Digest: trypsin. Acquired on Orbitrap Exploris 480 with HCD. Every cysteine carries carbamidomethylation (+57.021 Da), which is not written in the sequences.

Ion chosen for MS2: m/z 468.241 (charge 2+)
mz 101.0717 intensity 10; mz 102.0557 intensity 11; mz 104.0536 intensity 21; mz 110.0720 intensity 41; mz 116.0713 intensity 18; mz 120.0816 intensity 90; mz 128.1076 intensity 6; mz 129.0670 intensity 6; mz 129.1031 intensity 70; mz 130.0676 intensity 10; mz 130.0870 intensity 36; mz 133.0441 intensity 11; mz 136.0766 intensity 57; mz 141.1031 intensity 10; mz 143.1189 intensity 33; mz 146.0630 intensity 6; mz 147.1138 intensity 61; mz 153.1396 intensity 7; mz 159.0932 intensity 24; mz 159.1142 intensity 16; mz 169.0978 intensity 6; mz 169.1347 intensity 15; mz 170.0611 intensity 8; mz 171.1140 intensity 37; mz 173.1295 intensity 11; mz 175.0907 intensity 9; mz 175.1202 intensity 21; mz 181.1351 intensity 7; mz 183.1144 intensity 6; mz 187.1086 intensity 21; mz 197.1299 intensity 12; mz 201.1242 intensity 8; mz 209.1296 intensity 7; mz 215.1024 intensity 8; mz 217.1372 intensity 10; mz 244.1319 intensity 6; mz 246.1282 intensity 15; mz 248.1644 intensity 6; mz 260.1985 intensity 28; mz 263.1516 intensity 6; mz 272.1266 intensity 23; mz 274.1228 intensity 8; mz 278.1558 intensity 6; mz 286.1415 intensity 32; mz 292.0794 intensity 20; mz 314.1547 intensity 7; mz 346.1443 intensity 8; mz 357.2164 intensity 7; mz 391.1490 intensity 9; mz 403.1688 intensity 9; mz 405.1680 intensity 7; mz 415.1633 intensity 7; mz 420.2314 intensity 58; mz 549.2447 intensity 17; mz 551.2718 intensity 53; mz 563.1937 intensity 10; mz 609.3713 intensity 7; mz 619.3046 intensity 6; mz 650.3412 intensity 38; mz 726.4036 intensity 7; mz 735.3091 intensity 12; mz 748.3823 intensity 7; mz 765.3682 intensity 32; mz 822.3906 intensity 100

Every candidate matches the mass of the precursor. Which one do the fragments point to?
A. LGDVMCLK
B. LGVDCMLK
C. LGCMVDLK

LGDVMCLK, choice A.

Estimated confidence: 99%
Interpreted peaks: imm. M at 104.0536; y1-H2O at 129.1031; y1-NH3 at 130.0870; imm. C(cam) at 133.0441; a2 at 143.1189; y1 at 147.1138; b2 at 171.1140; DV-CO internal at 187.1086; DV internal at 215.1024; CL-CO internal at 246.1282; y2 at 260.1985; GDV internal at 272.1266; CL internal at 274.1228; b3 at 286.1415; MC internal at 292.0794; DVM internal at 346.1443; VMC internal at 391.1490; GDVM internal at 403.1688; MCL internal at 405.1680; y3 at 420.2314; y4 at 551.2718; y5 at 650.3412; y6 at 765.3682; y7 at 822.3906